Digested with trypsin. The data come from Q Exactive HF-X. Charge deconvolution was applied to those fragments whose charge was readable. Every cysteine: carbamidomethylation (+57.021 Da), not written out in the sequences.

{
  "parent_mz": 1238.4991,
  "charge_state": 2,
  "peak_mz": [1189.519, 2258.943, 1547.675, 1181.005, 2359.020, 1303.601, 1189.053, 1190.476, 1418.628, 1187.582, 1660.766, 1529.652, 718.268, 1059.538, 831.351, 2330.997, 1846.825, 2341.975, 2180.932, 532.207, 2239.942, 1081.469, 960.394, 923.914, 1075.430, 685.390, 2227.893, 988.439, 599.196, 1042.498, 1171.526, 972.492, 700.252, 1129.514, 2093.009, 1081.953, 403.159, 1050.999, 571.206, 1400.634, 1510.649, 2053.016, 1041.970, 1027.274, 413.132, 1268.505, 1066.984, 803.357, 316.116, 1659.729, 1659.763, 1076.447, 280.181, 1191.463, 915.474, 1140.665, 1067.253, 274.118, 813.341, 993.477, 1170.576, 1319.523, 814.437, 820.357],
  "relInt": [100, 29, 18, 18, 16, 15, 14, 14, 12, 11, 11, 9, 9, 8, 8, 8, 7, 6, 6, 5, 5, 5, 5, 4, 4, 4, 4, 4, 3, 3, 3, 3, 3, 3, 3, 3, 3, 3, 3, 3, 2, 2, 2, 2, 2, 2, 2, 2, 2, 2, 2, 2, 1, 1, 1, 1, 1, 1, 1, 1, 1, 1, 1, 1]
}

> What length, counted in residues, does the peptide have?
It contains 21 residues.

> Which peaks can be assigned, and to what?
280.181 → y2
685.390 → y5
814.437 → y6
915.474 → y7
972.492 → y8
1059.538 → y9
1303.601 → y11
1418.628 → y12
1547.675 → y13
1660.766 → y14
1846.825 → y16
923.914 → y16++
988.439 → y17++
1081.469 → y19++
1042.498 → y9-NH3
1170.576 → y10-H2O
1400.634 → y12-H2O
1529.652 → y13-H2O
274.118 → b3-H3PO4
403.159 → b4-H3PO4
532.207 → b5-H3PO4
718.268 → b7-H3PO4
831.351 → b8-H3PO4
960.394 → b9-H3PO4
1075.430 → b10-H3PO4
2227.893 → b20-H3PO4
1189.519 → precursor-H3PO4++
316.116 → GEE internal

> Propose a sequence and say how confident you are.
  FS(+79.97)GEEGEIEDDESGTENR(+6.02)EEK(+4.03), probability 99%

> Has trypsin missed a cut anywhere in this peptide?
No.